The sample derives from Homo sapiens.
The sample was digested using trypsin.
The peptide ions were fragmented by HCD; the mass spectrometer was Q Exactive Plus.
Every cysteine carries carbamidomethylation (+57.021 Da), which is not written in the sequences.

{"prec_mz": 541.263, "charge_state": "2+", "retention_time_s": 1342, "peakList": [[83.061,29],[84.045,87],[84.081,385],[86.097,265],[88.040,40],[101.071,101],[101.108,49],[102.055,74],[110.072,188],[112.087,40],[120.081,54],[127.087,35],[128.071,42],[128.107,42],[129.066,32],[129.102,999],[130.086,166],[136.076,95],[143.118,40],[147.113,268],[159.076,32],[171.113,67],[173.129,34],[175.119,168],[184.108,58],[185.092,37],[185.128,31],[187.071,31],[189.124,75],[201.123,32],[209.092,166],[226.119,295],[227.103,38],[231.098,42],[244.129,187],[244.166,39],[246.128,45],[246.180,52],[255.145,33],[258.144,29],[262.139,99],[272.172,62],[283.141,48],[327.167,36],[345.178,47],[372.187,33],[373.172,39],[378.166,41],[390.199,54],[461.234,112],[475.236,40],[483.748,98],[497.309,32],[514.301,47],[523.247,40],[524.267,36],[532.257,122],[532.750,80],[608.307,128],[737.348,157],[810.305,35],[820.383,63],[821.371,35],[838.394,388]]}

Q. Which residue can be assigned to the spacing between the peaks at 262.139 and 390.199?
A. For a gap of 128.060, the match is glutamine (Q), with residue mass 128.059.

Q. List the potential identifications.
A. DKTEFAQDK
Chance of being right: 99%
Next best: -

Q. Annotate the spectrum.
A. 147.113 y1, 262.139 y2, 390.199 y3, 461.234 y4, 608.307 y5, 737.348 y6, 838.394 y7, 483.748 y8^2+, 244.129 b2, 345.178 b3, 820.383 b7, 129.102 y1-18, 130.086 y1-17, 372.187 y3-18, 373.172 y3-17, 821.371 y7-17, 475.236 y8-17^2+, 226.119 b2-18, 227.103 b2-17, 327.167 b3-18, 88.040 a1, 532.257 prec-18^2+, 532.750 prec-17^2+, 231.098 internal TE, 378.166 internal TEF, 84.045 immonium E-18, 84.081 immonium K-17, 101.071 immonium Q, 101.108 immonium K, 102.055 immonium E, 120.081 immonium F

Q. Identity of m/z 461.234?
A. The signal at m/z 461.234 corresponds to y4, namely the last 4 residues (AQDK), charge 1+.